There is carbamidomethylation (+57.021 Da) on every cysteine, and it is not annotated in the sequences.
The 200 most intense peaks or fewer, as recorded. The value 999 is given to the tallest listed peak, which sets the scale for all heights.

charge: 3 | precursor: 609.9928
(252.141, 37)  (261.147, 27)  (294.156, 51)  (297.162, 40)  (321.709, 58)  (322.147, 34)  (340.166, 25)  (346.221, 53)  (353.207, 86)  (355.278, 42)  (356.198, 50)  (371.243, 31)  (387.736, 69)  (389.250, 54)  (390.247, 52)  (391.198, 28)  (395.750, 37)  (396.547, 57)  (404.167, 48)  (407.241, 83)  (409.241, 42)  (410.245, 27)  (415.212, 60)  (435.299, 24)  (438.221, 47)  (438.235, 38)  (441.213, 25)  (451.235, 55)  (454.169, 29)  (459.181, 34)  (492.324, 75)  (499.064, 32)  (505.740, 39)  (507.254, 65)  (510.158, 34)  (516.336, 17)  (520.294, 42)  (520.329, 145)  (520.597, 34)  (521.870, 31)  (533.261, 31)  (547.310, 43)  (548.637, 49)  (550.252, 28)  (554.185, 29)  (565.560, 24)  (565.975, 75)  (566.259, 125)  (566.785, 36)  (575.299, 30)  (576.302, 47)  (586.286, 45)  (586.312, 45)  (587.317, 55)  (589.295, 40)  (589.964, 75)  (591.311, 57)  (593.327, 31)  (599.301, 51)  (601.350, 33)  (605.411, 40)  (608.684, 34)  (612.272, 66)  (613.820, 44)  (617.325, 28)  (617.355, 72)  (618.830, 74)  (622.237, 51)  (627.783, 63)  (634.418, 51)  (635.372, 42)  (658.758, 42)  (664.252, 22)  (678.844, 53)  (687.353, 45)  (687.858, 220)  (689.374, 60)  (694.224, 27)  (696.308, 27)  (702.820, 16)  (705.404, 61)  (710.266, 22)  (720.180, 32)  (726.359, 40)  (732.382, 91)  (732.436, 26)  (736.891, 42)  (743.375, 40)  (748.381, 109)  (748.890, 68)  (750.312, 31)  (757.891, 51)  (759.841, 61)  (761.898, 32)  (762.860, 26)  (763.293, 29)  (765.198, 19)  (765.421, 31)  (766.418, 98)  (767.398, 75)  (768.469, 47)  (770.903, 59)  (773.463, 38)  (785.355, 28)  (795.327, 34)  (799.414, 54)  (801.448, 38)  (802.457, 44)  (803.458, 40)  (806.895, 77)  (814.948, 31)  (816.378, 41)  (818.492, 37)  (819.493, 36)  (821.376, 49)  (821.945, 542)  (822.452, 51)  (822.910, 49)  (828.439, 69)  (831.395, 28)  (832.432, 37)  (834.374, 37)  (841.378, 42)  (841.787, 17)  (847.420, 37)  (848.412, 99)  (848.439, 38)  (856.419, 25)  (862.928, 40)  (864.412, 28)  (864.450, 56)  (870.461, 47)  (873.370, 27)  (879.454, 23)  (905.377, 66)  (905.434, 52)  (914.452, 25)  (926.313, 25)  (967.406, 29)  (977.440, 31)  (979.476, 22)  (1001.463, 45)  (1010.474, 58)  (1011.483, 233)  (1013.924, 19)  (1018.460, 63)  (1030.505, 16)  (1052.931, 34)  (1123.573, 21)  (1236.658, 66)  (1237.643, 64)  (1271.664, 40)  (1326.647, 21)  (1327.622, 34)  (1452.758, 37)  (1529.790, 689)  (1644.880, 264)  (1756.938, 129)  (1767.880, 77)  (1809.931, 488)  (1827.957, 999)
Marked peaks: precursor = 1827.957 | y13 = 1529.790 | y14^2 = 821.945 | y15 = 1756.938 | y6 = 732.382 | b7^2 = 353.207 | internal IGVH = 407.241 | y10^2 = 618.830 | y5 = 617.355 | y10 = 1236.658 | b7 = 705.404 | y7-H2O^2 = 415.212 | y8 = 1010.474 | y3 = 389.250 | y11-NH3^2 = 678.844 | internal GVH = 294.156 | y14^2 isotope = 822.452 | b4 = 356.198 | y15-NH3^2 = 870.461 | y15^3 = 586.312 | y11^2 = 687.353 | y12^2 = 736.891 | y8^2 = 505.740 | b5-NH3 = 438.235 | b8-NH3 = 801.448 | b15-H2O^2 = 832.432 | b8 = 818.492 | y7 = 847.420 | b8 isotope = 819.493 | y3-H2O = 371.243 | b6-NH3 = 575.299 | y9 = 1123.573 | b12 = 1326.647
Sequence: ANIGVHIIYDDDIKNK, weak or ANIGVHLIYDDDIKNK, weak
Precursor neutral mass: 1826.957 Da

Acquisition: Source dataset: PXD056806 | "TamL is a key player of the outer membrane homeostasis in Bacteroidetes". Species sampled: Flavobacterium johnsoniae. The sample: medium: CYE medium. The digest was prepared with trypsin. Instrument used: timsTOF Pro.